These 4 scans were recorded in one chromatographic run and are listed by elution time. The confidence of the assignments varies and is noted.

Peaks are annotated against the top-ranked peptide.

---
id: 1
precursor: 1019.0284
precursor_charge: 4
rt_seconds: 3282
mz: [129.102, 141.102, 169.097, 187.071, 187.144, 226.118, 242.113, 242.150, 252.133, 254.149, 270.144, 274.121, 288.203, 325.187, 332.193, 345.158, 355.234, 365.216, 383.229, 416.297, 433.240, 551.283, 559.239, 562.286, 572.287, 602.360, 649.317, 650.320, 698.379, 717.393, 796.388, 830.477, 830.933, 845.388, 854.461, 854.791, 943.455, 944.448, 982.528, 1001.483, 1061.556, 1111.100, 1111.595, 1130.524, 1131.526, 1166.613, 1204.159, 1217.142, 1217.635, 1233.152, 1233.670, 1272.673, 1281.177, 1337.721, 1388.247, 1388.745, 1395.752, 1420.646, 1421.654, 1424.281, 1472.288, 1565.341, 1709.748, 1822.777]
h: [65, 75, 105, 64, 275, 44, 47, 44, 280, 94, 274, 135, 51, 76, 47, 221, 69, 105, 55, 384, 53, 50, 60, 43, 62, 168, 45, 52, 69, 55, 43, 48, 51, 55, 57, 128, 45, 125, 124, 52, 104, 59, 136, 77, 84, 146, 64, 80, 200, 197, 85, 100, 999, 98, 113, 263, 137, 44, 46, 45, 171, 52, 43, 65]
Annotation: 1281.18 -> y(23)^2; 416.30 -> y(3); 252.13 -> internal PAT-H2O; 270.14 -> internal PAT; 1388.75 -> y(25)^2 iso1; 345.16 -> b(3); 1472.29 -> y(27)^2; 602.36 -> y(5); 1395.75 -> y(12); 1111.60 -> y(19)^2 iso1; 274.12 -> b(2); 854.79 -> y(23)^3 iso1; 944.45 -> b(9); 1388.25 -> y(25)^2; 169.10 -> internal PA; 1061.56 -> y(18)^2; 1272.67 -> y(23)-NH3^2; 1337.72 -> y(24)^2; 1131.53 -> b(11) iso1; 1130.52 -> b(11); 141.10 -> internal PA-CO; 698.38 -> y(12)^2; 129.10 -> y(1)-H2O; 187.07 -> internal EG; 1204.16 -> y(21)^2; 572.29 -> b(5); 1111.10 -> y(19)^2; 854.46 -> y(23)^3; 717.39 -> y(6); 383.23 -> internal PATL; 845.39 -> b(8); 1001.48 -> b(10); 1565.34 -> y(29)^2; 830.48 -> y(7); 242.11 -> internal PGS
Best candidate: IC[Carbamidomethyl]AINSEGVGEPATLPGSVVAQERIEPPEIELDADLRK
How sure: 0.90
Close rivals: none found
Elemental formula: C175H290N48O61S
Error: +1.4 ppm
From protein: Titin (TTN, Q8WZ42)
Protein positions: 26005-26042
Taxon: Homo sapiens

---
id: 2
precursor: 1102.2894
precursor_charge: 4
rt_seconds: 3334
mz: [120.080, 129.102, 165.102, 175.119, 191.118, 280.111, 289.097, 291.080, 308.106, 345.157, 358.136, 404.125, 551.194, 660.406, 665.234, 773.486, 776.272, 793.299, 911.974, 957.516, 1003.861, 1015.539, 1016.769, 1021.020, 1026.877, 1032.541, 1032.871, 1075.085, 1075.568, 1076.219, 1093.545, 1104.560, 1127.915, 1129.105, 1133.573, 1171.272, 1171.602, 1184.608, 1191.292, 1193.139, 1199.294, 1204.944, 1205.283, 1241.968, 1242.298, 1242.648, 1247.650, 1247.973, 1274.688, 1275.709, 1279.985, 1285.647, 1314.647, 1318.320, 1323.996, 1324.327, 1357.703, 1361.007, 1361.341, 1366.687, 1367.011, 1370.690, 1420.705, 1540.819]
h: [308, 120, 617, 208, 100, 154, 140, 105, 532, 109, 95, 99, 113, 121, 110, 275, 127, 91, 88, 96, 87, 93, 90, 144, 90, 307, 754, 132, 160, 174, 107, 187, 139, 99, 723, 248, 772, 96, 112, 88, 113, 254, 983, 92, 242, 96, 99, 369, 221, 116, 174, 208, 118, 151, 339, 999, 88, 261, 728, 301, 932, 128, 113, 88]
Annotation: 1324.33 -> y(35)^3 iso1; 1205.28 -> y(32)^3 iso1; 1367.01 -> y(36)^3 iso1; 1171.60 -> y(31)^3 iso1; 1032.87 -> y(27)^3 iso1; 1133.57 -> y(30)^3; 308.11 -> b(2); 1324.00 -> y(35)^3; 120.08 -> Imm-F; 1032.54 -> y(27)^3; 1366.69 -> y(36)^3; 773.49 -> y(7); 1204.94 -> y(32)^3; 1171.27 -> y(31)^3; 1274.69 -> y(12); 175.12 -> y(1); 1285.65 -> y(34)^3; 1104.56 -> y(29)^3; 1075.57 -> y(28)^3; 280.11 -> a(2); 776.27 -> b(6)-NH3; 660.41 -> y(6); 551.19 -> b(4); 665.23 -> b(5); 1129.11 -> y(20)^2; 1247.65 -> y(33)^3; 404.13 -> internal C[Carbamidomethyl]QD; 1184.61 -> y(21)-NH3^2; 358.14 -> internal QDN; 1015.54 -> y(18)^2; 793.30 -> b(6); 1193.14 -> y(21)^2
Best candidate: FC[Carbamidomethyl]QDNQTISSEPERTNIQNLNQLREDELGSDISALTLR selected as M+1
How sure: 0.70
Close rivals: FC[Carbamidomethyl]QDNQTISSEPERTN[Deamidated]IQNLNQLREDELGSDISALTLR 0.10; another sequence or form 0.20

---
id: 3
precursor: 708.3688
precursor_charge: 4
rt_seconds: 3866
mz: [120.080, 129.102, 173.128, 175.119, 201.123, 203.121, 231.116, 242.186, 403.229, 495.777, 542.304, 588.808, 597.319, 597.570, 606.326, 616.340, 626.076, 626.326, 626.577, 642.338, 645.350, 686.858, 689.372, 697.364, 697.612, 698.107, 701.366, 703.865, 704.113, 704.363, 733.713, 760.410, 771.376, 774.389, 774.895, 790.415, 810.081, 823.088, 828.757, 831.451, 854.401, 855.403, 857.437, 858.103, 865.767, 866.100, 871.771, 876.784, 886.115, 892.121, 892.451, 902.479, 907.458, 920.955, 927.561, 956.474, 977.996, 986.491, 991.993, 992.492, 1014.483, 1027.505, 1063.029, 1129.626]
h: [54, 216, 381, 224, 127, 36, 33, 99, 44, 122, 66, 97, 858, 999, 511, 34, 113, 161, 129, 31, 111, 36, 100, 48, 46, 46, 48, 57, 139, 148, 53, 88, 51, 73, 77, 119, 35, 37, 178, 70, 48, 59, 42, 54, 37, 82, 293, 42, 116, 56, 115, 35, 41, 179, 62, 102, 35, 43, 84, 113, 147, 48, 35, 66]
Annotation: 606.33 -> y(16)^3; 173.13 -> a(2); 175.12 -> y(1); 920.96 -> b(16)^2; 626.33 -> y(22)^4 iso1; 704.36 -> precursor-NH3^4 iso1; 1014.48 -> b(9); 704.11 -> precursor-NH3^4; 626.58 -> y(22)^4 iso2; 201.12 -> b(2); 495.78 -> y(9)^2; 886.12 -> b(24)^3; 992.49 -> b(18)^2 iso1; 626.08 -> y(22)^4; 645.35 -> y(12)^2; 956.47 -> b(17)^2; 689.37 -> y(5)-NH3; 588.81 -> y(11)^2; 760.41 -> y(6)-NH3; 991.99 -> b(18)^2; 774.90 -> y(14)^2 iso1; 774.39 -> y(14)^2; 831.45 -> y(7)-NH3; 542.30 -> y(4)-NH3; 703.87 -> precursor-H2O^4; 120.08 -> Imm-F; 771.38 -> b(13)^2; 1027.51 -> b(19)^2; 403.23 -> y(3); 986.49 -> a(9); 810.08 -> b(22)^3; 902.48 -> y(8)-NH3; 1063.03 -> b(20)^2; 642.34 -> b(11)^2
Best candidate: SLEDGLNRELREELGEAAAAFRVER
How sure: 0.99
Close rivals: none found
Elemental formula: C119H196N38O42
Error: +3.2 ppm
From protein: U8 snoRNA-decapping enzyme (NUDT16, Q96DE0)
Protein positions: 68-92
Taxon: Homo sapiens

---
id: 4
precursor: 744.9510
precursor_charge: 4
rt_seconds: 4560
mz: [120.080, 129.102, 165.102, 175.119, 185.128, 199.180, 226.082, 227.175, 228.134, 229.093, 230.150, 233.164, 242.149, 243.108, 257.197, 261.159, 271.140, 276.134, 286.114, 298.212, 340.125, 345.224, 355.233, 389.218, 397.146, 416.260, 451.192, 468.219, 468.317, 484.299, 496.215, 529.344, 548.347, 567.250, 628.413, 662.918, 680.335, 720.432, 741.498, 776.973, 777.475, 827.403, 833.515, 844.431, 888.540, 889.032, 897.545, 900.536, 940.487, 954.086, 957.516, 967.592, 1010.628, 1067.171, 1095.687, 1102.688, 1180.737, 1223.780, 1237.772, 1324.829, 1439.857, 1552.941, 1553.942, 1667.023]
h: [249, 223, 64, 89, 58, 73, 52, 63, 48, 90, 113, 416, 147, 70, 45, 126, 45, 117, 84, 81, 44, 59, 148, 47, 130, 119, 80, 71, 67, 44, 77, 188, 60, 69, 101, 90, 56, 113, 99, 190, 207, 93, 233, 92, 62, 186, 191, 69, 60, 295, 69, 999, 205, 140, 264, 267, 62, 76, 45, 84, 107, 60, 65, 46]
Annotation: 967.59 -> y(9); 233.16 -> a(2); 954.09 -> y(17)^2; 1102.69 -> y(20)^2; 1095.69 -> y(10); 120.08 -> Imm-F; 833.52 -> y(15)^2; 777.48 -> y(14)^2 iso1; 1010.63 -> y(18)^2; 897.55 -> y(16)^2; 776.97 -> y(14)^2; 529.34 -> y(5); 889.03 -> y(16)-NH3^2; 355.23 -> internal LLQ; 242.15 -> internal LQ; 1067.17 -> y(19)^2; 261.16 -> b(2); 416.26 -> y(4); 276.13 -> internal FQ; 230.15 -> internal TK; 720.43 -> y(13)^2; 1439.86 -> y(13); 628.41 -> y(6); 741.50 -> y(7); 827.40 -> b(8)-NH3; 844.43 -> b(8); 662.92 -> y(12)^2; 229.09 -> internal NN; 175.12 -> y(1); 286.11 -> internal NNG; 1324.83 -> y(12); 298.21 -> internal ALL; 1223.78 -> y(11); 199.18 -> internal LL-CO; 243.11 -> internal QN; 957.52 -> b(9); 468.32 -> internal LLLQ; 1553.94 -> y(14) iso1; 227.18 -> internal LL; 888.54 -> y(16)-H2O^2; 1180.74 -> y(22)^2; 548.35 -> y(10)^2; 940.49 -> b(9)-NH3; 1552.94 -> y(14); 345.22 -> y(3); 185.13 -> internal AL; 228.13 -> internal GVA; 389.22 -> b(3); 271.14 -> internal NGV; 257.20 -> internal KK; 484.30 -> y(9)^2
Best candidate: IFQNNGVALLLQLLDTKKPELVLAAVR
How sure: 0.90
Close rivals: none found
Elemental formula: C137H234N36O37
Error: +7.2 ppm
From protein: Protein unc-45 homolog B (UNC45B, Q8IWX7)
Protein positions: 175-201
Taxon: Homo sapiens

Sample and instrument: Sampled organism(s): Homo sapiens. Proteins were cut into peptides with trypsin. Precursors were fragmented using HCD.